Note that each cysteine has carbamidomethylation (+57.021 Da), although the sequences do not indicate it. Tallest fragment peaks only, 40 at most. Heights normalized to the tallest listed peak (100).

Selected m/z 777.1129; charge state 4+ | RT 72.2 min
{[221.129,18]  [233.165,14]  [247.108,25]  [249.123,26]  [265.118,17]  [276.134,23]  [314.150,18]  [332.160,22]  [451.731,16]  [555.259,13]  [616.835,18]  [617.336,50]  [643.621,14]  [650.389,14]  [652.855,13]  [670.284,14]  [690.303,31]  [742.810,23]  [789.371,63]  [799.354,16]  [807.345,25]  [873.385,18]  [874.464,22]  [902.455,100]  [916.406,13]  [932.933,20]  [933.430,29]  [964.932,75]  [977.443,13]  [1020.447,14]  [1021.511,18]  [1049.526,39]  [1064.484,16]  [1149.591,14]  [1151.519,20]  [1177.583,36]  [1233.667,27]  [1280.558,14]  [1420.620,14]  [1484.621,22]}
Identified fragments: y4+ at 555.259, y5+ at 670.284, y6+ at 807.345, y8+ at 977.443, y9+ at 1064.484, y10+ at 1151.519, y11+ at 1280.558, y13+ at 1484.621, y13++ at 742.810, y14++ at 799.354, y16++ at 916.406, y17++ at 964.932, y17+++ at 643.621, b5+ at 690.303, b6+ at 789.371, b7+ at 902.455, b7++ at 451.731, b8+ at 1049.526, b9+ at 1177.583, y13-CH4SO+ at 1420.620, y17-CH4SO++ at 932.933, y18-NH3++ at 1020.447, a7+ at 874.464, a9+ at 1149.591, TF-CO internal at 221.129, TF internal at 249.123, FQ internal at 276.134, PSF-H2O internal at 314.150, PSF internal at 332.160, y17-CH4SO++ isotope at 933.430
Candidates, best first:
* FRCPEVLFQPSFIGM[Oxidation]ESSGIHDCTFK (high, 99%)
Modified residues: oxidation on M15 | Formula: C138H205N35O41S3 | Theoretical neutral mass: 3104.4194 Da | Precursor error: +1.0 ppm | Bonds covered: 15 of 25 | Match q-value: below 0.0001 | Taxon: Ectocarpus siliculosus | Precursor neutral mass: 3104.422 Da | Order not shown by the fragments: F1-E5, S11-F12, G14-M15, G19-I20, C23-K26

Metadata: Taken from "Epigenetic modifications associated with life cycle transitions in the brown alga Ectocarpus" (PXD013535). The biological source of the sample is Ectocarpus siliculosus. Recorded for this sample: strain: Ec32; material: histones from isolated nuclei; extract: acid-extracted histones, SDS-PAGE gel band, protease digest. Proteins were proteolysed with trypsin. Instrument used: Q Exactive HF-X. Fragmentation used: HCD.